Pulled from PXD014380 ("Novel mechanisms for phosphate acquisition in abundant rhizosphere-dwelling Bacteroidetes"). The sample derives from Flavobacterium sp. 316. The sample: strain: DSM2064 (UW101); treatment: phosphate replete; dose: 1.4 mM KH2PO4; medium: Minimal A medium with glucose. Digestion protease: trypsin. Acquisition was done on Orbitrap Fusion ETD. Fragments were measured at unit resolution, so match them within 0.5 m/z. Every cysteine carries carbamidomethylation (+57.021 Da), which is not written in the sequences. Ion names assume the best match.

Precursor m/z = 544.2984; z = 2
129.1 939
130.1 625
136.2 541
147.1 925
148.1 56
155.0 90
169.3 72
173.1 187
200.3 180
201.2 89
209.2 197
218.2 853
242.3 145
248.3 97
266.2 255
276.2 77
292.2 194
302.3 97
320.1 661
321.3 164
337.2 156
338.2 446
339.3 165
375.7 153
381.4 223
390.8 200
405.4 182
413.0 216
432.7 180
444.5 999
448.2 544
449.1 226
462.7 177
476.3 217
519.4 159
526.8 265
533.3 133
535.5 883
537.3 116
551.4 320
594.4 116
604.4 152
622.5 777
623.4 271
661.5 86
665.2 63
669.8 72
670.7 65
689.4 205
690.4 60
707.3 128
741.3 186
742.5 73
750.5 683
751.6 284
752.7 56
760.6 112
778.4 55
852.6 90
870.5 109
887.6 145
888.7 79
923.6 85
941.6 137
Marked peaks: y1 +K = 147.1, y2 +A = 218.2, y3 +Y = 381.4, y5 +GL = 551.4, y5(2+) = 276.2, y6 +A = 622.5, y7 +K = 750.5, y8 +H = 887.6, y8(2+) = 444.5, b3 +EAH = 338.2, b5 +KA = 537.3, b6 +G = 594.4, b8 +LY = 870.5, b9 +A = 941.6, y1-H2O = 129.1, y2-H2O = 200.3, y4-H2O = 476.3, b3-H2O = 320.1, b4-H2O = 448.2, b5-H2O = 519.4, b7-H2O = 689.4, b8-H2O = 852.6, b9-H2O = 923.6, p-H2O(2+) = 535.5, immonium Y = 136.2, b4-H2O M+1 = 449.1, y6 M+1 = 623.4, y7 M+1 = 751.6, y8 M+1 = 888.7
Peptide: EAHKAGLYAK
How sure: high, 99%
Runners-up: none
Mods: none; Molecular formula: C49H78N14O14; Calculated monoisotopic mass: 1086.5822 Da; Precursor error: +0.0 ppm; Bond coverage: 8 of 9; Protein: Enoyl-[acyl-carrier-protein] reductase [NADH] (fabV, A0AAC9D6F0); Position in protein: 96-105; Neutral mass: 1086.582 Da